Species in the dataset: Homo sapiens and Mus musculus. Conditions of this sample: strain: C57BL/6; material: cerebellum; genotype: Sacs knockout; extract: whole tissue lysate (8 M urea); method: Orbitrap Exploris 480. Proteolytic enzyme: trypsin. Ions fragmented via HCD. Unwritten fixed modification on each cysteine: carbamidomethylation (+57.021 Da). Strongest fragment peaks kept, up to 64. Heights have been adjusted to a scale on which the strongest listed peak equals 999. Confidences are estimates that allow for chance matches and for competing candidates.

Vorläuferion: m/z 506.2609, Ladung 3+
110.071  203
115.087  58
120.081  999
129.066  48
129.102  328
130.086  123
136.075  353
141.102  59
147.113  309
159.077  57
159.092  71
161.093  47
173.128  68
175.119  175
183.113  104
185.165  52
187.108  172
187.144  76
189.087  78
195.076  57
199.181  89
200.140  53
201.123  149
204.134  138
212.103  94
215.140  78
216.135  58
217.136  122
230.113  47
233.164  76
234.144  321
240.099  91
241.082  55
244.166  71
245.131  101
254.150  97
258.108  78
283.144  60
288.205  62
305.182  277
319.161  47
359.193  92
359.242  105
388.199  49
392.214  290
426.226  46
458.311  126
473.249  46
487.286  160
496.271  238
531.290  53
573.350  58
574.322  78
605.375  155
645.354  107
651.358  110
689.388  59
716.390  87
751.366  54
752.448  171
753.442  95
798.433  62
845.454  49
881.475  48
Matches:
1. MLIDAQEAAEQLGK, almost certain
Mods: none
Precursor error: +0.4 ppm
Cleavages seen: 7 of 13
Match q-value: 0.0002
Neutral mass: 1515.761 Da
Matched peaks: {"y1-H2O": 129.102, "y1-NH3": 130.086, "y1": 147.113, "y2-NH3": 187.108, "y2": 204.134, "a2": 217.136, "b2": 245.131, "b4": 473.249, "y5": 574.322, "y6": 645.354, "y7": 716.390}